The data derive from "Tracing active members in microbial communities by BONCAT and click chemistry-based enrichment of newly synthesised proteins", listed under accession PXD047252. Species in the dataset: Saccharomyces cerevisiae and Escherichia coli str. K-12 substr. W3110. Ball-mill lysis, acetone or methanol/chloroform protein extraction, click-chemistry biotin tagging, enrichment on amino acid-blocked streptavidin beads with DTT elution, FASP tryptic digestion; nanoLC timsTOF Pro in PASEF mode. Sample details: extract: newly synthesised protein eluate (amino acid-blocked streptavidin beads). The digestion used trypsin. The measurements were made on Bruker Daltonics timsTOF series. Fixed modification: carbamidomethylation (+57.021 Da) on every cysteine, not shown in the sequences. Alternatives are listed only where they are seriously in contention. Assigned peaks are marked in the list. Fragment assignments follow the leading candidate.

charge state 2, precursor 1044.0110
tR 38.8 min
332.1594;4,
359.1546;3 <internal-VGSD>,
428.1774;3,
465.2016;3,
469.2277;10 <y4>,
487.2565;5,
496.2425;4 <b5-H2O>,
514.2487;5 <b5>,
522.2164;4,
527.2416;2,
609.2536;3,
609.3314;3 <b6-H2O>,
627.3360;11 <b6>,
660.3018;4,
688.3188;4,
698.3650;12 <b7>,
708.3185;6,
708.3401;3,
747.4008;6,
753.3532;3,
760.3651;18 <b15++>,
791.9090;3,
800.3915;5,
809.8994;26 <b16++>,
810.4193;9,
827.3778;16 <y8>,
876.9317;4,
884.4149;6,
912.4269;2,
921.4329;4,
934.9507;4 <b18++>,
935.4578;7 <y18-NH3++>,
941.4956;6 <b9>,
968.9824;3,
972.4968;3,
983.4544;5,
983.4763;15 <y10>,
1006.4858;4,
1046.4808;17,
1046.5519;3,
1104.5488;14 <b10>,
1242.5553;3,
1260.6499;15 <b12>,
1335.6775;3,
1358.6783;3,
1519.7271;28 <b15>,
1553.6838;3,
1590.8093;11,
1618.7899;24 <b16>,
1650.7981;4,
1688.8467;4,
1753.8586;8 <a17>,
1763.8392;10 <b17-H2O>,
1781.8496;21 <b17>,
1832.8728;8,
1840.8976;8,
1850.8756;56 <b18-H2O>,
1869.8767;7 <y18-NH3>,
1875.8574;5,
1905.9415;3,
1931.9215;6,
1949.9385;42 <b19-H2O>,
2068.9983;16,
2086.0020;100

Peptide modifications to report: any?
None.

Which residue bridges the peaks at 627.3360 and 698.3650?
Spacing 71.0290 -> alanine (A), residue mass 71.0371.

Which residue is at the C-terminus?
Threonine, symbol T.

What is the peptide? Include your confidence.
EAAEILAKDYGVGSDVYSVT, 99%